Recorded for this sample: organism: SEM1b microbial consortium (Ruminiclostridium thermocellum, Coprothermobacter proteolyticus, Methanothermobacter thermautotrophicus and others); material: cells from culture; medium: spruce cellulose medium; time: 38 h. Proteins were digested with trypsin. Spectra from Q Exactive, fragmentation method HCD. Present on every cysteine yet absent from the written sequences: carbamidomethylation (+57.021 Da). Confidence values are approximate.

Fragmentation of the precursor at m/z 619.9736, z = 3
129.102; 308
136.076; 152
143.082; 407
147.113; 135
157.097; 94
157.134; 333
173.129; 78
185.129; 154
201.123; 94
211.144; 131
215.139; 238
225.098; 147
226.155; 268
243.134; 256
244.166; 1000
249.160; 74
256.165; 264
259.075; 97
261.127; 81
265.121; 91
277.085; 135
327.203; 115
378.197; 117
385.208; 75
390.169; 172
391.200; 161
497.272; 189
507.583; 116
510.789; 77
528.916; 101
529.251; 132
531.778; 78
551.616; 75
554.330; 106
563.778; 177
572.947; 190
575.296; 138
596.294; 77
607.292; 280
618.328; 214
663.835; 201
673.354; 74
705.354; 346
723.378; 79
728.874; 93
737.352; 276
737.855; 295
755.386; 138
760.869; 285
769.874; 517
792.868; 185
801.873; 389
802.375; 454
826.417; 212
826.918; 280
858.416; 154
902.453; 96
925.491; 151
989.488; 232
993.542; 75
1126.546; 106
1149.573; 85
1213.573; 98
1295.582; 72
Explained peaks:
| m/z | ion |
|---|---|
| 147.113 | y1 +K |
| 244.166 | y2 +P |
| 391.200 | y3 +M[+15.9949] |
| 618.328 | y5 +NL |
| 755.386 | y6 +H |
| 378.197 | y6++ |
| 902.453 | y7 +F |
| 989.488 | y8 +S |
| 1126.546 | y9 +H |
| 563.778 | y9++ |
| 1213.573 | y10 +S |
| 607.292 | y10++ |
| 663.835 | y11++ +L |
| 737.352 | y12++ +M[+15.9949] |
| 801.873 | y13++ +E |
| 858.416 | y14++ +I |
| 596.294 | y15+++ +A |
| 143.082 | b2 +AA |
| 256.165 | b3 +I |
| 385.208 | b4 +E |
| 129.102 | y1-H2O |
| 226.155 | y2-H2O |
| 327.203 | y3-CH4SO |
| 554.330 | y5-CH4SO |
| 925.491 | y8-CH4SO |
| 531.778 | y9-CH4SO++ |
| 1149.573 | y10-CH4SO |
| 575.296 | y10-CH4SO++ |
| 705.354 | y12-CH4SO++ |
| 769.874 | y13-CH4SO++ |
| 792.868 | y13-H2O++ |
| 826.417 | y14-CH4SO++ |
| 390.169 | IEM[+15.9949] internal |
| 737.855 | y12++ 13C |
| 802.375 | y13++ 13C |
| 826.918 | y14-CH4SO++ 13C |
Best hit: AAIEM[+15.9949]LSHSFHNLM[+15.9949]PK
Confidence: firm, 99%
PTMs: oxidation on M5 and oxidation on M14 | Molecular formula: C81H128N22O24S2 | Error: +4.1 ppm | Cleavages seen: 14 of 15 | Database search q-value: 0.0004 | Taxon: Acetivibrio thermocellus | Neutral mass: 1856.899 Da | Order not fixed by the main ion series: N12-L13